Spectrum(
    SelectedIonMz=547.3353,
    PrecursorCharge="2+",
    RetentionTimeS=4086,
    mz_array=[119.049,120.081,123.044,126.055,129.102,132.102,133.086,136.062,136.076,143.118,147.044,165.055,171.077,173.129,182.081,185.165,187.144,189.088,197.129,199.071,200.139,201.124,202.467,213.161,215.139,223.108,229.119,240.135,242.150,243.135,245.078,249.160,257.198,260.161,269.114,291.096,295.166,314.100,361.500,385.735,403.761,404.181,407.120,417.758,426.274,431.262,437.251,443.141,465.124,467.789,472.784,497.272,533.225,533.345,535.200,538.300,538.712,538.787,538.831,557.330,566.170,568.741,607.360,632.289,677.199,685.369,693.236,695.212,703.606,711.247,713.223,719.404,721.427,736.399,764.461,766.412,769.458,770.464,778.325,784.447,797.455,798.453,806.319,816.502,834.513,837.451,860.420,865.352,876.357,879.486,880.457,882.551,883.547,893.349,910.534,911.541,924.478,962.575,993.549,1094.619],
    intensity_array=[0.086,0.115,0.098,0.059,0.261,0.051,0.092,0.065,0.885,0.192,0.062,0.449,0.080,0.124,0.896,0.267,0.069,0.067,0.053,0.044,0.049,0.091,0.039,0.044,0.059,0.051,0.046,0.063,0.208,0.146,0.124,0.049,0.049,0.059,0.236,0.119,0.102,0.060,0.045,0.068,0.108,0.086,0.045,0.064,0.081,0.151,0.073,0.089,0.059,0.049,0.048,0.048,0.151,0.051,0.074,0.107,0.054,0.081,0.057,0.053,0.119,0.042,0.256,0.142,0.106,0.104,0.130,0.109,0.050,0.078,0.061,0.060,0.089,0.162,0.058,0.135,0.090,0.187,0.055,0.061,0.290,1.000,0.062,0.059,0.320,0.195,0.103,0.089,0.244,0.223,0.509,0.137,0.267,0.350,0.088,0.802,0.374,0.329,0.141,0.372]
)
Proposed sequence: KKYLTSLQL, 90%
Chemical formula: C51H88N12O14 | Theoretical neutral mass: 1092.6543 Da | Matched intensity: 15% | Bond coverage: 5 of 8 | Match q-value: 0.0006 | Protein: Very long chain fatty acid elongase 7 (ELOVL7, A1L3X0) | Position in protein: 204-212 | Species: Homo sapiens | Order not shown by the fragments: Y3-L4, T5-S6
Fragment assignments: y1 at 132.10 | y2 at 260.16 | b2 at 257.20 | b4 at 533.35 | b6 at 721.43 | b7 at 834.51 | b7^2 at 417.76 | b8 at 962.58 | y2-H2O at 242.15 | y2-NH3 at 243.14 | b7-H2O at 816.50 | b8-H2O^2 at 472.78 | imm(Y) at 136.08

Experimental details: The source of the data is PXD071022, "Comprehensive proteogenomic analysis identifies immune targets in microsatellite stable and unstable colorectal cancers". organism=Homo sapiens. The sample: material: primary tumor tissue (colon); clinical group: colorectal adenocarcinoma; extract: HLA class I peptides (W6/32 immunoprecipitation). These peptides were analyzed without prior protease digestion. Recorded on Orbitrap Ascend.